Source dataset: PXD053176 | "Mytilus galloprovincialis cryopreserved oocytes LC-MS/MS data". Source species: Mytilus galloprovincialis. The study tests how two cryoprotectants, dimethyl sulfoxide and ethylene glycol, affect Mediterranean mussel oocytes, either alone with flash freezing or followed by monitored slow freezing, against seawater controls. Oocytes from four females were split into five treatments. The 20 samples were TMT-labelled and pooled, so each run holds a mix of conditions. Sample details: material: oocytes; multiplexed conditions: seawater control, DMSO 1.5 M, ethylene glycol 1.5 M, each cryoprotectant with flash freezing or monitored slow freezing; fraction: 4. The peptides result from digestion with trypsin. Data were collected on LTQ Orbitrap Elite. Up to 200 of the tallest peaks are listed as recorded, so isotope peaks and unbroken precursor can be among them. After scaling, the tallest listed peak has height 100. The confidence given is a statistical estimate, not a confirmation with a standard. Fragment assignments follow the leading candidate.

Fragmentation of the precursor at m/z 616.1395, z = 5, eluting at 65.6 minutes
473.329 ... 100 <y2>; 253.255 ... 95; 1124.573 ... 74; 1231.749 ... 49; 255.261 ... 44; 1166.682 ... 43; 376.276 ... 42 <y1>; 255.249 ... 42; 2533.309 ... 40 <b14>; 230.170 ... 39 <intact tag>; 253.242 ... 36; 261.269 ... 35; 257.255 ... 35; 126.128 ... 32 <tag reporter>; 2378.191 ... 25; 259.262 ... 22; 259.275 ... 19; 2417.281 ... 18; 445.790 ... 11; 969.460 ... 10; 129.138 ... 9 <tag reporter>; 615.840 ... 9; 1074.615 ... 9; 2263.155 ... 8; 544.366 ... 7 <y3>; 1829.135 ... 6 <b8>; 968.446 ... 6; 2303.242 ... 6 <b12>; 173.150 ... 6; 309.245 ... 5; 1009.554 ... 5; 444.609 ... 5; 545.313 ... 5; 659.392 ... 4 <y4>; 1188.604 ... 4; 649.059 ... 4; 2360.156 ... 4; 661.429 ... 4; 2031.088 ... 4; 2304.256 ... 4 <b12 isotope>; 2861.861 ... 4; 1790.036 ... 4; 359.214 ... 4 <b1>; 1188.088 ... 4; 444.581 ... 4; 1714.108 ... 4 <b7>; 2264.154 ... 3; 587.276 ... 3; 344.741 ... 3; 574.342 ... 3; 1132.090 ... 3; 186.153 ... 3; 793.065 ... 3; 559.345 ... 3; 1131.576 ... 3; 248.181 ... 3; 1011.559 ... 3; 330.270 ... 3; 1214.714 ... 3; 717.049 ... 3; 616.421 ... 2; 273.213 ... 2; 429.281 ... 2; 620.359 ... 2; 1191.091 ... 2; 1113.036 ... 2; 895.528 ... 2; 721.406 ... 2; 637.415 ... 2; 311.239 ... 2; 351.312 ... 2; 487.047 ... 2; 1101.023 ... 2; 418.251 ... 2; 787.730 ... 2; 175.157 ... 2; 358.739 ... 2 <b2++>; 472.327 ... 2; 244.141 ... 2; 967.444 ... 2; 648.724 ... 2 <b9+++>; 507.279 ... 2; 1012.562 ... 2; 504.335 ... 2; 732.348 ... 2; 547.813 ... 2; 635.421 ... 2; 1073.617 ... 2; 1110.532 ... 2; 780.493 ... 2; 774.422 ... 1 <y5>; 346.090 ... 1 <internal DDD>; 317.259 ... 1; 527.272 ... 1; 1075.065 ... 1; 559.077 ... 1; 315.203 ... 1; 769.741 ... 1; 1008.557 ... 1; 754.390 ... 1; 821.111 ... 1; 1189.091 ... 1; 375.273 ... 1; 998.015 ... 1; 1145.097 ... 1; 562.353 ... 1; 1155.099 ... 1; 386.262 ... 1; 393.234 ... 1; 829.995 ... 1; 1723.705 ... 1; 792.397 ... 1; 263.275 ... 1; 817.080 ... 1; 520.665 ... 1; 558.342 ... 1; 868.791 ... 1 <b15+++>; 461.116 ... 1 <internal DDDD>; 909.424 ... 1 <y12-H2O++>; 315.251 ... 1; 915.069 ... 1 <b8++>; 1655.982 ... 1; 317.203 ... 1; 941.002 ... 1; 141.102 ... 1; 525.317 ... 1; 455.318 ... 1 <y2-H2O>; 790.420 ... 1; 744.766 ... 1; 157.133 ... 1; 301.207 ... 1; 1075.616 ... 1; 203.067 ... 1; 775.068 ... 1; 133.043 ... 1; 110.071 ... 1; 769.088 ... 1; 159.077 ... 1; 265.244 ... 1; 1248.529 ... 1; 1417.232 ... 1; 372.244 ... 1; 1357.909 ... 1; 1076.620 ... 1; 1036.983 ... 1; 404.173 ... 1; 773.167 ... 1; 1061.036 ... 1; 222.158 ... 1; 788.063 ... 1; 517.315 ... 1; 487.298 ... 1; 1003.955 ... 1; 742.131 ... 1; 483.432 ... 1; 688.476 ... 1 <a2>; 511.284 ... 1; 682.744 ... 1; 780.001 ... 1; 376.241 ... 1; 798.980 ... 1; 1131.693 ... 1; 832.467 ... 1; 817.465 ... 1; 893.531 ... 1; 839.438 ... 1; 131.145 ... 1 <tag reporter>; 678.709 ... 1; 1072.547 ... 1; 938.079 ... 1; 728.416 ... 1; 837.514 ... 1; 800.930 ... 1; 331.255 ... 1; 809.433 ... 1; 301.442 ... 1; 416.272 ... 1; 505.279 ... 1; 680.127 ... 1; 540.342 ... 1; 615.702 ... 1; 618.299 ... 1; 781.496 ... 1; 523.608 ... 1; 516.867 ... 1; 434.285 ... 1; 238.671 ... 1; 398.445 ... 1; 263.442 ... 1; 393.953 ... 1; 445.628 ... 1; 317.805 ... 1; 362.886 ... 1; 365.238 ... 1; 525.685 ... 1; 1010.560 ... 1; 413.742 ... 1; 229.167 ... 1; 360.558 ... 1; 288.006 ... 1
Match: [TMT6plex]-EK[TMT6plex]PAK[TMT6plex]K[TMT6plex]DDDEDDDDAPK[TMT6plex] (confidence 0.99)
Mods: a TMT 6/10/11-plex tag on the N-terminus, a TMT 6/10/11-plex tag on K2, a TMT 6/10/11-plex tag on K5, a TMT 6/10/11-plex tag on K6 and a TMT 6/10/11-plex tag on K17; Molecular formula: C118[13C]20H223N26[15N]5O46; Calculated mass: 3075.6586 Da; Precursor mass error: +0.8 ppm; Protein: Elongation factor 1-gamma (MGAL_10B038562, A0A8B6FH66); Position in protein: 244-260; Measured neutral mass: 3075.661 Da; Residues whose order the peaks leave open: P3-D7, E10-D12